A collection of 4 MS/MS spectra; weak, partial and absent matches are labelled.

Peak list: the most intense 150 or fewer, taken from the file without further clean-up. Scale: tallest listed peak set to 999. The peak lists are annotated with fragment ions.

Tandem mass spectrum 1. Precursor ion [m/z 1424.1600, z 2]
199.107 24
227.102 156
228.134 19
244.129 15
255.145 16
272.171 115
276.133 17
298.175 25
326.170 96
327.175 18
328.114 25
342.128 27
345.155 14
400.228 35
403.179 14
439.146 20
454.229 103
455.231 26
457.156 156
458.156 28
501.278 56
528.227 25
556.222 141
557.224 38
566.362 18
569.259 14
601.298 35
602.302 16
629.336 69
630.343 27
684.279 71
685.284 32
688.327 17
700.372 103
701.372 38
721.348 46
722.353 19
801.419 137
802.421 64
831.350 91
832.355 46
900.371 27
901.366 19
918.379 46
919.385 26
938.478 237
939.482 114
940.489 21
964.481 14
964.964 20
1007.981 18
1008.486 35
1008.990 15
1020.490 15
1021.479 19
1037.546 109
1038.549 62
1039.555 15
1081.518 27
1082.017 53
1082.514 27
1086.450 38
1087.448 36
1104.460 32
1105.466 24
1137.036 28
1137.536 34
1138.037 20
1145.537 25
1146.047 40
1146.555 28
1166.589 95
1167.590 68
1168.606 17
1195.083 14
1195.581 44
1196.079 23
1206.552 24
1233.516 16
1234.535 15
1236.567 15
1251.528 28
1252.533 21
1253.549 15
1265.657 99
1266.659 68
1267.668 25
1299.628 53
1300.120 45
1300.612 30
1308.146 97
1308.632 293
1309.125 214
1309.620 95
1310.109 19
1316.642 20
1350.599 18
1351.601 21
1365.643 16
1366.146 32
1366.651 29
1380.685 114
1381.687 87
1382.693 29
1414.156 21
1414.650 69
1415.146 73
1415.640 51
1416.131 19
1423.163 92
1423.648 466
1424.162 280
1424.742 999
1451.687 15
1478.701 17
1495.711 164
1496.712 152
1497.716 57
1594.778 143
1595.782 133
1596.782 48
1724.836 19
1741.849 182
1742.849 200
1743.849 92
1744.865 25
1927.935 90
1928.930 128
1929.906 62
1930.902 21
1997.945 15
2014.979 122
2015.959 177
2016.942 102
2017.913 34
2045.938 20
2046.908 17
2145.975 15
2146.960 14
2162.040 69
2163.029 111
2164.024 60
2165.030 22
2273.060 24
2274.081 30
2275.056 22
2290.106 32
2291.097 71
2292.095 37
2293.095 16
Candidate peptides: not identified

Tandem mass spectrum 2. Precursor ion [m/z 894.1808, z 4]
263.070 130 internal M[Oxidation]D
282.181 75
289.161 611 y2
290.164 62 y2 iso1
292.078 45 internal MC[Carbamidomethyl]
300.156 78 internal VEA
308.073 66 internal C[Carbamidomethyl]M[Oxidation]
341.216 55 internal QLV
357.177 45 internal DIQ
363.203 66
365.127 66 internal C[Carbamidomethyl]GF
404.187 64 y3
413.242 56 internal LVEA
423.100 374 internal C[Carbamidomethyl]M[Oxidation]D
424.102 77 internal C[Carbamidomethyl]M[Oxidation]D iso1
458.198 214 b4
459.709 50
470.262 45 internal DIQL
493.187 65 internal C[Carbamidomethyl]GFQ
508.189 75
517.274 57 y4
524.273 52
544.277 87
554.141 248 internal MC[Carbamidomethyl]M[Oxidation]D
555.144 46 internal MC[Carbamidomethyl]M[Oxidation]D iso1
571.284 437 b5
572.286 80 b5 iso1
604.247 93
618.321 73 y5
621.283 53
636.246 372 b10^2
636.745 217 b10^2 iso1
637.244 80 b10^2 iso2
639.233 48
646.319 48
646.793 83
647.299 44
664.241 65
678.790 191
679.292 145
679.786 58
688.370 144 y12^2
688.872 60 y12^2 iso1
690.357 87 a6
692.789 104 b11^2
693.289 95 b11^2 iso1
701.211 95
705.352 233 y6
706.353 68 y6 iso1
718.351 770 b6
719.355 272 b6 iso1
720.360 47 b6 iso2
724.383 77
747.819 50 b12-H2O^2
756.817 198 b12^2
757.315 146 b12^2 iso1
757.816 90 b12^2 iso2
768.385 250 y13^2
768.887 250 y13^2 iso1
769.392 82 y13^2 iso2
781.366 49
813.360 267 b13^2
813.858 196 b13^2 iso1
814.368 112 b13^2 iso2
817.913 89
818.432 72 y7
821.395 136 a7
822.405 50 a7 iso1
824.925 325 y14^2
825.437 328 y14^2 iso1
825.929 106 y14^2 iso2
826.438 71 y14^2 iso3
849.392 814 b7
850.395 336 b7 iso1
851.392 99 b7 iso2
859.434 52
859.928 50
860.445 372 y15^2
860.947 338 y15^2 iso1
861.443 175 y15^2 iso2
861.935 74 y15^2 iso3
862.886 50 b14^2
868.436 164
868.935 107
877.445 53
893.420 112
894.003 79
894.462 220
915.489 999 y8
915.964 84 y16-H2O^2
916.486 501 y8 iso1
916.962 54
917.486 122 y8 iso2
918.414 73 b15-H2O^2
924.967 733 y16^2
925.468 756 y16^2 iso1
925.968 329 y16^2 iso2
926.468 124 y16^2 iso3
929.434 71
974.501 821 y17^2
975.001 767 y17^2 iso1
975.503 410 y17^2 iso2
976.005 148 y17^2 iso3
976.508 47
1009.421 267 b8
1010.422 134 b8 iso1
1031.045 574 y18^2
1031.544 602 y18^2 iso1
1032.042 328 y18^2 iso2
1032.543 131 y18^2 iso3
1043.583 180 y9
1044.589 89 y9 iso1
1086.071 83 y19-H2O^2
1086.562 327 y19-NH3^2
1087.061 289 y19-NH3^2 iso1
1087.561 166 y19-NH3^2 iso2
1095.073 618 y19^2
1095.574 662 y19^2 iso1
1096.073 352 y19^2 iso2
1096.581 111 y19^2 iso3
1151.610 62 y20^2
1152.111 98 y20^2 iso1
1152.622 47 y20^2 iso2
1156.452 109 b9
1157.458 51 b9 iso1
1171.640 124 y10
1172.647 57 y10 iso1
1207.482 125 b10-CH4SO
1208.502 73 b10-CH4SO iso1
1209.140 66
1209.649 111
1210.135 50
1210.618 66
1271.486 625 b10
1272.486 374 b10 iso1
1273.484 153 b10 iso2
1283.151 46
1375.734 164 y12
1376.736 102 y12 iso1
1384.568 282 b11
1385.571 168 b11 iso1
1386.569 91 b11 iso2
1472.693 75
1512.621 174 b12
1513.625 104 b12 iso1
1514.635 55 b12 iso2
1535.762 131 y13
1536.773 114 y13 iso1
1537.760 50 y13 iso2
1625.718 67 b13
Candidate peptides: {"RGEDLFMC[Carbamidomethyl]M[Oxidation]DIQLVEALC[Carbamidomethyl]GFQKPISTLDNR at M+1": 0.99}
Mods: carbamidomethylation on C8, oxidation on M9 and carbamidomethylation on C18; Monoisotopic mass: 3571.6932 Da; Protein: DnaJ homolog subfamily A member 1 (DNAJA1, P31689); Organism: Homo sapiens; Order not shown by the fragments: R1-D4, G19-F20, N29-R30

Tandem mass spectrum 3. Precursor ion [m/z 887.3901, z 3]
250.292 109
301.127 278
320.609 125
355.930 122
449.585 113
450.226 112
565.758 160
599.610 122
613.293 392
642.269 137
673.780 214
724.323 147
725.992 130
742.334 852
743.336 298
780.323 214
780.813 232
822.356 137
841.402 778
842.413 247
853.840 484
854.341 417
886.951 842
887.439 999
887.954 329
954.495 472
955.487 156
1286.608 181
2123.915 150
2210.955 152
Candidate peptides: unidentified

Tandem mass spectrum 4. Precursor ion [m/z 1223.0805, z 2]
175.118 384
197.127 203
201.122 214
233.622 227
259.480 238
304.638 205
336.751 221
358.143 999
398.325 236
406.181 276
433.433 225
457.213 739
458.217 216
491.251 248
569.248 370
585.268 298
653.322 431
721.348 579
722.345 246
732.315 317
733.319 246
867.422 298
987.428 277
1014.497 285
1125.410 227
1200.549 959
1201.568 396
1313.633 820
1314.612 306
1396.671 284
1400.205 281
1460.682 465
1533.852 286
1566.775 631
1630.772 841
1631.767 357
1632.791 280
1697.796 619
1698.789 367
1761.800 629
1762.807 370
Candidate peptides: no reliable match

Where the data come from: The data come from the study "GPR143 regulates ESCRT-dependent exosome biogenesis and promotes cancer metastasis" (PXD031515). The material is from Homo sapiens. The study asks how the atypical GPCR GPR143 controls ESCRT-dependent exosome biogenesis and exosome cargo in cancer cells. Proteins from either purified exosomes or GPR143-FLAG immunoprecipitates were separated by SDS gel, sliced and analysed by LC-MS/MS. The runs appear to compare GPR143-overexpressing samples (O) with vector controls (V), two samples each cut into nine gel slices. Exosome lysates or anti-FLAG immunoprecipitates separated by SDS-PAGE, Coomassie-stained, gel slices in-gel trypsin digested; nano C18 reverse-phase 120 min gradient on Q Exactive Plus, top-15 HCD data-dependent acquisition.